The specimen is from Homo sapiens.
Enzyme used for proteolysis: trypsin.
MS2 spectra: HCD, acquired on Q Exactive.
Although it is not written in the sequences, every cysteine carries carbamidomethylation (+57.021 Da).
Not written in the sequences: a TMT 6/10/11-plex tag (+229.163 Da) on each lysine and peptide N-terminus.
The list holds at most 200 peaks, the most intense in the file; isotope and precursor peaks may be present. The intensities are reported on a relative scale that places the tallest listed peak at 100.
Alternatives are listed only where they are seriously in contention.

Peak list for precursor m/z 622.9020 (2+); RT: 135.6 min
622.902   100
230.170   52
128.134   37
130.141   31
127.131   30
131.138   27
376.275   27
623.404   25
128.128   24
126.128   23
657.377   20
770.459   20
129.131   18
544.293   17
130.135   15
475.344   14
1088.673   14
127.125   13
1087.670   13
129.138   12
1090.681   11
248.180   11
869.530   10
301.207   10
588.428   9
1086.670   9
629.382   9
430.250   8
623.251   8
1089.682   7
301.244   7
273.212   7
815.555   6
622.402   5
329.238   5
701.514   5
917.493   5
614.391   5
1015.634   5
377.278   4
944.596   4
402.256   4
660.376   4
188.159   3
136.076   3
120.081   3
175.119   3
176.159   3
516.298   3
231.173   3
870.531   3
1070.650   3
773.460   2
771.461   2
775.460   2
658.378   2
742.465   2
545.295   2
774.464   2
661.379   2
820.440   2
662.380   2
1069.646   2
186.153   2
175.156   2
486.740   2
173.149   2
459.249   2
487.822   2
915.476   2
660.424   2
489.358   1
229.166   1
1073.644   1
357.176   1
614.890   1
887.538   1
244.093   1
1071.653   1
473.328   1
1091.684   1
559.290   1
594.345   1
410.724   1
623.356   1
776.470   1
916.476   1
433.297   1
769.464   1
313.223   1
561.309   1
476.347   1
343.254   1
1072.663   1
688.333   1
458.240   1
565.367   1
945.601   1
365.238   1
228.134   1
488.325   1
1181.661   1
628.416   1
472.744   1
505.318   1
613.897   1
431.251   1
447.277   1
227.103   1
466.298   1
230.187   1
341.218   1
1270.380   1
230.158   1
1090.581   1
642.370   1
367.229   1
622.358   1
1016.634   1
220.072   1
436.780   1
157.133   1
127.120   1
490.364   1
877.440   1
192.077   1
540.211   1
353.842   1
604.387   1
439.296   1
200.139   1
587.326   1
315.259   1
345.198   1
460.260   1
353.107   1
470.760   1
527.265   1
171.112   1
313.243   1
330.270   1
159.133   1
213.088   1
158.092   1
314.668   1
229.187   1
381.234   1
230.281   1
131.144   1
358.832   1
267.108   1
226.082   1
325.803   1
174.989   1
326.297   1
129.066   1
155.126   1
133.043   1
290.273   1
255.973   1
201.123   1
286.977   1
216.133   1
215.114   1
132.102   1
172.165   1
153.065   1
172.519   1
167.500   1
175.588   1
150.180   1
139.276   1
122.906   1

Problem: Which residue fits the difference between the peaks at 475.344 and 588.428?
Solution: Observed 113.084, residue mass 113.084, matched to leucine or isoleucine (L/I).

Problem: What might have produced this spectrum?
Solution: {"AENLLVK": "confident"}

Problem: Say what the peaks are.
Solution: 126.13 = tag reporter; 127.12 = tag reporter; 127.13 = tag reporter; 127.13 = tag reporter; 128.13 = tag reporter; 128.13 = tag reporter; 129.13 = tag reporter; 129.14 = tag reporter; 130.14 = tag reporter; 130.14 = tag reporter; 131.14 = tag reporter; 131.14 = tag reporter; 200.14 = int. NL-CO; 226.08 = int. EN-H2O; 228.13 = int. NL; 230.17 = tag ion; 231.17 = tag ion+i; 244.09 = int. EN; 273.21 = a1; 301.21 = b1; 341.22 = int. NLL; 357.18 = int. ENL; 376.28 = y1; 377.28 = y1+i; 402.26 = a2; 430.25 = b2; 431.25 = b2+i; 475.34 = y2; 476.35 = y2+i; 516.30 = a3; 527.27 = b3-NH3; 544.29 = b3; 545.30 = b3+i; 588.43 = y3; 613.90 = precursor-H2O^2; 614.39 = precursor-NH3^2; 614.89 = precursor-NH3^2+i; 622.90 = precursor^2; 623.40 = precursor^2+i; 629.38 = a4; 657.38 = b4; 658.38 = b4+i; 701.51 = y4; 742.47 = a5; 770.46 = b5; 771.46 = b5+i; 815.56 = y5; 869.53 = b6; 870.53 = b6+i; 944.60 = y6; 945.60 = y6+i

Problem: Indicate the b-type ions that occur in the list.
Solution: b1, b2, b3, b4, b5 and b6.